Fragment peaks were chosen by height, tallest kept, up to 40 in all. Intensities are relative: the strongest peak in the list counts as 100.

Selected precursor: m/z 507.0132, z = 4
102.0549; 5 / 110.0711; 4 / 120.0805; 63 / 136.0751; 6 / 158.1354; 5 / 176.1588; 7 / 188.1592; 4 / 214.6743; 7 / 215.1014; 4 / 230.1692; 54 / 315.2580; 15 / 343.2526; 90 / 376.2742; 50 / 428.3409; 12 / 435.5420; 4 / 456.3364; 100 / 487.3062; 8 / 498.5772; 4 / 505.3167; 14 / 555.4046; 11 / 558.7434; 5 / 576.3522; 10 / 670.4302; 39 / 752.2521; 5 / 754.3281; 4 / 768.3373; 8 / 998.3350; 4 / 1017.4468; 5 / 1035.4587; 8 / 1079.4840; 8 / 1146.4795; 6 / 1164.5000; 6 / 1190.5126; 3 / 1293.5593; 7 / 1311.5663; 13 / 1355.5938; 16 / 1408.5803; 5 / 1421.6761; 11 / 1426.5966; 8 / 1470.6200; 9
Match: (+229.16)-LIVDFESYNTAEK(+229.16) + a potassium ion in place of a proton (+37.956 Da) (site open)
ID confidence: fairly confident, 90%
Observed mass: 2024.024 Da
Peak annotations: imm(E) (102.05); imm(F) (120.08); imm(Y) (136.08); internal VD (215.10); tag ion (230.17); a1 (315.26); b1 (343.25); y1 (376.27); a2 (428.34); b2 (456.34); y2-H2O (487.31); y2 (505.32); b3 (555.40); y3 (576.35); b4 (670.43); y9 (1355.59); y10 (1470.62)

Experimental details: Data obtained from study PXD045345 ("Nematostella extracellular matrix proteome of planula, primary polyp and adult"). The sample under study is from Nematostella vectensis. Conditions of this sample: material: decellularized mesoglea (extracellular matrix). The proteins had been digested by trypsin. Acquired on Q Exactive.